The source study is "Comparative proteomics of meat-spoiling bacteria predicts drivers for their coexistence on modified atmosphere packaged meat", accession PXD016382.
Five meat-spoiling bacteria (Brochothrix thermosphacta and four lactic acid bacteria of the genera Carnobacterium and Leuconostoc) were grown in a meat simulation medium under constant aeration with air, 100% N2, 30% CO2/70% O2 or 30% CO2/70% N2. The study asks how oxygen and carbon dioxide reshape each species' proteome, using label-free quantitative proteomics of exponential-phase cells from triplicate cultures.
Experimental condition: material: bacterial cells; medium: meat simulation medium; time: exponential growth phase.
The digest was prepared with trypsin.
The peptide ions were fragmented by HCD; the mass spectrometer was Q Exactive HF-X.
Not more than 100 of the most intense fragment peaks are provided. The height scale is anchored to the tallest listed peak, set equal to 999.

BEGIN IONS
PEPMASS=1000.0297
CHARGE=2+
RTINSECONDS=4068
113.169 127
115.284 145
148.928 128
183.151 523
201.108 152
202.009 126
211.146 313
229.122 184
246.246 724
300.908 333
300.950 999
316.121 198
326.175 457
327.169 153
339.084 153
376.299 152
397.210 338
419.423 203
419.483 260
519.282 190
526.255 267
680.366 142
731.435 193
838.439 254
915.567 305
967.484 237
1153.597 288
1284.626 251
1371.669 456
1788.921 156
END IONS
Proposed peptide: (+26)-ALDAETNDEVIALVEAATK
Probability: 0.40
Peak annotations: a2 (183.151) | b2 (211.146) | b3 (326.175) | b4 (397.210) | y5 (519.282) | b5 (526.255) | y7 (731.435) | y9 (915.567) | y17 (1788.921)